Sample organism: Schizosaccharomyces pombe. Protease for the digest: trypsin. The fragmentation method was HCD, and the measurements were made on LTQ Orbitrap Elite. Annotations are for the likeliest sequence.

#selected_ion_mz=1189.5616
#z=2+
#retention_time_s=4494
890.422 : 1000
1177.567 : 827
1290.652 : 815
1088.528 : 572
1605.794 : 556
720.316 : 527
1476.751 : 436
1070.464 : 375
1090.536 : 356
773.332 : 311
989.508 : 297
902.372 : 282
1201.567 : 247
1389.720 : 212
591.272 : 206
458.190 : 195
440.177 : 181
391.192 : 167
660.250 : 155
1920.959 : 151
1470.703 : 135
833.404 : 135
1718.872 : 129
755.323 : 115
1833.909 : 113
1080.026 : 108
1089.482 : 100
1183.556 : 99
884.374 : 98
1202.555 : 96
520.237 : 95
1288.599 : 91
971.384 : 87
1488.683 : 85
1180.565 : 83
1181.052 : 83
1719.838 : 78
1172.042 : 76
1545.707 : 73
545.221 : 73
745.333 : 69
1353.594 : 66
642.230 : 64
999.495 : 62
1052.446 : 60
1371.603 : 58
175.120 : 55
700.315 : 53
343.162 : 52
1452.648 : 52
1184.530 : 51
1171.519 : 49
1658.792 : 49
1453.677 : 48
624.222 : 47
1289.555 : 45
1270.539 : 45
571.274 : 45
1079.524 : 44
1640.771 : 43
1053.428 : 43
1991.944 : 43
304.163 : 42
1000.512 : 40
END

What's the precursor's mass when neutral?
From (m/z − 1.00728) × 2 we get 2377.109 Da.

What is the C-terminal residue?
Arginine, written R.

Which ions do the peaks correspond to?
y1 +R at 175.120 | y2 +E at 304.163 | y3 +S at 391.192 | y4 +E at 520.237 | y5 +A at 591.272 | y6 +E at 720.316 | y7 +I at 833.404 | y8 +G at 890.422 | y9 +V at 989.508 | y10 +T at 1090.536 | y11 +S at 1177.567 | y12 +L at 1290.652 | y13 +V at 1389.720 | y14 +S at 1476.751 | y15 +E at 1605.794 | y16 +I at 1718.872 | y17 +D at 1833.909 | y18 +S at 1920.959 | y19 +A at 1991.944 | y21++ +PS at 1088.528 | b5 at 458.190 | b6 +S at 545.221 | b7 +D at 660.250 | b8 +I at 773.332 | b9 +E at 902.372 | b12 +SVL at 1201.567 | b13 +S at 1288.599 | b15 +TV at 1488.683 | b16 +G at 1545.707 | b17 +I at 1658.792 | y21-H2O++ at 1079.524 | y21-NH3++ at 1080.026 | b5-H2O at 440.177 | b7-H2O at 642.230 | b8-H2O at 755.323 | b9-H2O at 884.374 | b10-H2O at 971.384 | b11-H2O at 1070.464 | b12-H2O at 1183.556 | b14-H2O at 1371.603 | b15-H2O at 1470.703 | b17-H2O at 1640.771 | a8 at 745.333 | precursor-H2O++ at 1180.565 | precursor-NH3++ at 1181.052 | SPSA internal at 343.162 | PSASDI internal at 571.274

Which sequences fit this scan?
DSPSASDIESVLSTVGIEAESER (confidence 0.99)